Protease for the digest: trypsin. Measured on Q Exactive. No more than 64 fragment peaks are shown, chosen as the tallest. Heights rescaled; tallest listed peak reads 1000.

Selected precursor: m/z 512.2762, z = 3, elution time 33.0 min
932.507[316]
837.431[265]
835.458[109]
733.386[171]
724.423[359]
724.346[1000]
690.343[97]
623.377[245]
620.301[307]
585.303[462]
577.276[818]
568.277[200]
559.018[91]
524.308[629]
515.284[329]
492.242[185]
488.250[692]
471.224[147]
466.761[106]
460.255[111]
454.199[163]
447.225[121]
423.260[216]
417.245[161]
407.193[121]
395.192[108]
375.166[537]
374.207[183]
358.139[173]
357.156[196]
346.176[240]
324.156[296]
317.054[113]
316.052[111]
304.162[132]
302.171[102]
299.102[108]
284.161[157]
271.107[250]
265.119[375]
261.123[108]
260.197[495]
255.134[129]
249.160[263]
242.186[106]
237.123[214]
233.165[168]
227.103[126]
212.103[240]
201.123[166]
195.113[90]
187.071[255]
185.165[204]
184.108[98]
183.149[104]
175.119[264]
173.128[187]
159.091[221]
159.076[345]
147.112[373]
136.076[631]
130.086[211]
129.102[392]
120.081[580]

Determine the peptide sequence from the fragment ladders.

The precursor sits at m/z 512.2762 with charge 3+, so the neutral mass is 1533.807 Da.

With water plus a proton (19.018) as the starting point, the y ladder from the C-terminus reads:
y1 147.112: +128.094 = K
y2 260.197: +113.085 = L/I
y3 423.260: +163.063 = Y
y4 524.308: +101.048 = T
y5 623.377: +99.069 = V
y6 724.423: +101.046 = T
Difference between MH+ and the last y ion: 810.39 = a gap, not read here

From the N-terminus, the b series, with one proton (1.007) as its origin:
b2 212.103: +211.096 = a gap (could be N + P, in either order)
b3 375.166: +163.063 = Y
b4 488.250: +113.084 = L/I
b5 585.303: +97.053 = P

Between the cleavages of b 585.303 and y 724.423, by the precursor mass: 226.10 = a gap (could be E + P, in either order)

Combined: <gap 211.096>YLP<gap 226.10>TVTYLK. These steps give only the mass of each gap. L is written for L/I.

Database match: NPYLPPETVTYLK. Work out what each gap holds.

NP weighs 211.096, for the gap of 211.096.
PE weighs 226.095, for the gap of 226.10.
Calculated mass 1533.808 Da; observed 1533.807 Da.

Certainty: high, 99%
Ion assignments: {"129.102": "y1-H2O", "130.086": "y1-NH3", "136.076": "immonium Y", "147.112": "y1", "173.128": "internal-TV-CO", "184.108": "a2", "195.113": "internal-PP", "201.123": "internal-TV", "212.103": "b2", "227.103": "internal-PE", "237.123": "internal-TY-CO", "242.186": "y2-H2O", "260.197": "y2", "261.123": "internal-PY", "265.119": "internal-TY", "284.161": "internal-TVT-H2O", "302.171": "internal-TVT", "324.156": "internal-PPE", "357.156": "b3-H2O", "358.139": "b3-NH3", "374.207": "internal-PYL", "375.166": "b3", "423.260": "y3", "460.255": "a4", "466.761": "y8-H2O^2+", "471.224": "b4-NH3", "488.250": "b4", "515.284": "y9-H2O^2+", "524.308": "y4", "568.277": "b5-NH3", "585.303": "b5", "623.377": "y5", "724.423": "y6", "835.458": "y7-H2O", "932.507": "y8-H2O"}